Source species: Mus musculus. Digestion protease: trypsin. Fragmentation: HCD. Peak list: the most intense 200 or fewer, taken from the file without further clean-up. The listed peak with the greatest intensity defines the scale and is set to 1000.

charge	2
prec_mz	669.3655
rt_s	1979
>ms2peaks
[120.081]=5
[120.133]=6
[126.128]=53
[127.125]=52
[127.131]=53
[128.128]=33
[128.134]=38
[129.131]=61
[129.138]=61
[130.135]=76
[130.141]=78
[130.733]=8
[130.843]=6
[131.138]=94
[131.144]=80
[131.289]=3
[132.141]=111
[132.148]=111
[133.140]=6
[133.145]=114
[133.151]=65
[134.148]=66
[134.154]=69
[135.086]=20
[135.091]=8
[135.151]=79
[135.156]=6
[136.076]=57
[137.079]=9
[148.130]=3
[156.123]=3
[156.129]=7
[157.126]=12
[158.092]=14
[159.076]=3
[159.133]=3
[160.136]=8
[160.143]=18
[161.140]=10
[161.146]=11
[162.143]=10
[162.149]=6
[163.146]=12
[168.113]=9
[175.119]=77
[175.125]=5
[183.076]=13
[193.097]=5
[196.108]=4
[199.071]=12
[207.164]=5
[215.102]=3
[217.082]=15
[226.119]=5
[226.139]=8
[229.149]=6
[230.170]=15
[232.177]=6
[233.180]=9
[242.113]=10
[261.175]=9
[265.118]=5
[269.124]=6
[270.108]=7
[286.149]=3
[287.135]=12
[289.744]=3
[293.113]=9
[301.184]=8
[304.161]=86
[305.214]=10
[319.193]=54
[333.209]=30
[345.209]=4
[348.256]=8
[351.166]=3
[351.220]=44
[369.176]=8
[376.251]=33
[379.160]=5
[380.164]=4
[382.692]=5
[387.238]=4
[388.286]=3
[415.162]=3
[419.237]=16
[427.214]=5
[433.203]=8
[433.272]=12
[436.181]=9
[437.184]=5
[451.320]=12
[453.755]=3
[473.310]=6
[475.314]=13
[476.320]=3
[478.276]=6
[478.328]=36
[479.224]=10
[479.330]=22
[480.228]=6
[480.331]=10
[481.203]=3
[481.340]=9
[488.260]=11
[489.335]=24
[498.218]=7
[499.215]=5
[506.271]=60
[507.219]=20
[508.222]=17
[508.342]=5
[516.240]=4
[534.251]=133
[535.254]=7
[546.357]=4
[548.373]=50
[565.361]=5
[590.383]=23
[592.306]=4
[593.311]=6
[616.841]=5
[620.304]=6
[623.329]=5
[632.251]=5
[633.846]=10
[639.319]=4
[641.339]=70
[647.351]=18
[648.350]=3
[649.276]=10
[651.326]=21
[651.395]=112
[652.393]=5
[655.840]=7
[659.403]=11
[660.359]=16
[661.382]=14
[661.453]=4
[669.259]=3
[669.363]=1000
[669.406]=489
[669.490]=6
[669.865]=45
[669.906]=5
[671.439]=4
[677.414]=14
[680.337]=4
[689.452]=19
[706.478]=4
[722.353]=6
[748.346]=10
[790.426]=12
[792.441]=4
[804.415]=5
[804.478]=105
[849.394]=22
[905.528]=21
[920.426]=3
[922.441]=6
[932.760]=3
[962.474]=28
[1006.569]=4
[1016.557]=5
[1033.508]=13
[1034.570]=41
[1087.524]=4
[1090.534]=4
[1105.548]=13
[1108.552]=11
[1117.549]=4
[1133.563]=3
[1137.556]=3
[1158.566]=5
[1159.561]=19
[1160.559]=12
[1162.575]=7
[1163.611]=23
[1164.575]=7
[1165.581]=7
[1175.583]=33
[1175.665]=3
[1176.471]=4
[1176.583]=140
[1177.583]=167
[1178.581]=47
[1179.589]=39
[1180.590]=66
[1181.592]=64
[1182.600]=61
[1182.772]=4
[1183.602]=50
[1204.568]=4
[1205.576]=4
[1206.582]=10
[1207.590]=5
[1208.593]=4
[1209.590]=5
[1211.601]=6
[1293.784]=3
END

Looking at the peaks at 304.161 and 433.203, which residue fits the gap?
The two peaks differ by 129.042; this matches glutamate (E), residue mass 129.043.

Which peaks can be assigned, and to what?
y1 = 175.119; y2 = 304.161; y3 = 433.203; y4 = 534.251; y5 = 649.276; y6 = 748.346; y7 = 849.394; y8 = 962.474; b1 = 376.251; b2 = 489.335; b3 = 590.383; b4 = 689.452; b5 = 804.478; b6 = 905.528; b7 = 1034.570; b8 = 1163.611; y1-17 = 158.092; y2-18 = 286.149; y2-17 = 287.135; y4-18 = 516.240; y5-17 = 632.251; b4-18 = 671.439; b7-18 = 1016.557; a1 = 348.256; a4 = 661.453; a7 = 1006.569; p-18^2 = 660.359; p^2 = 669.363; cleaved tag = 305.214; reporter = 126.128; reporter = 127.125; reporter = 127.131; reporter = 128.128; reporter = 128.134; reporter = 129.131; reporter = 129.138; reporter = 130.135; reporter = 130.141; reporter = 131.138; reporter = 131.144; reporter = 132.141; reporter = 132.148; reporter = 133.140; reporter = 133.145; reporter = 133.151; reporter = 134.148; reporter = 134.154; reporter = 135.151; reporter = 135.156; y4 iso1 = 535.254; p^2 iso1 = 669.865

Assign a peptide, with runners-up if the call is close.
[TMTpro]-ALTVDTEER
Confidence: 0.99
Runners-up: none found